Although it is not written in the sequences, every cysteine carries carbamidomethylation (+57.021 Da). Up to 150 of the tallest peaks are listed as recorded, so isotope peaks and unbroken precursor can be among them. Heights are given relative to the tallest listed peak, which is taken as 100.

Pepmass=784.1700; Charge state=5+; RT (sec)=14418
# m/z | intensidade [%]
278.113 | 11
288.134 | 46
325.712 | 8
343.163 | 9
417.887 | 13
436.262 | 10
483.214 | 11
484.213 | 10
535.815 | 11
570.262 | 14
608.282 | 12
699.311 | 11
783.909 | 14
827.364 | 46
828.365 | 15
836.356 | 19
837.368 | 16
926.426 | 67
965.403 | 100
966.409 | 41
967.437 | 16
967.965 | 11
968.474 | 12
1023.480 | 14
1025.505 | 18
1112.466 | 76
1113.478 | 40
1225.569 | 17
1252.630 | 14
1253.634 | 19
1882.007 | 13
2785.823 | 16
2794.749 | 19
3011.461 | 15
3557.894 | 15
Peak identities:
570.262,y4
699.311,y5 +E
827.364,y6 +Q
926.426,y7 +V
1025.505,y8 +V
1252.630,y10 +NL
608.282,b6
836.356,b8 +NN
965.403,b9 +E
483.214,b9 2+
1112.466,b10 +F
1225.569,b11 +I
288.134,internal TW
343.163,internal NDI
828.365,y6 isotope
966.409,b9 isotope
1113.478,b10 isotope
1253.634,y10 isotope
Call: AQAHAENNEFITWNDIQACVDHVNLVVQEEHER at M+1 - medium, 80%

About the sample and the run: Biological source: Homo sapiens. Sample conditions: material: ectopic endometriotic stromal cells; method: SILAC spike-in standard, Q Exactive LC-MS/MS. enzyme=trypsin. Ions fragmented via HCD.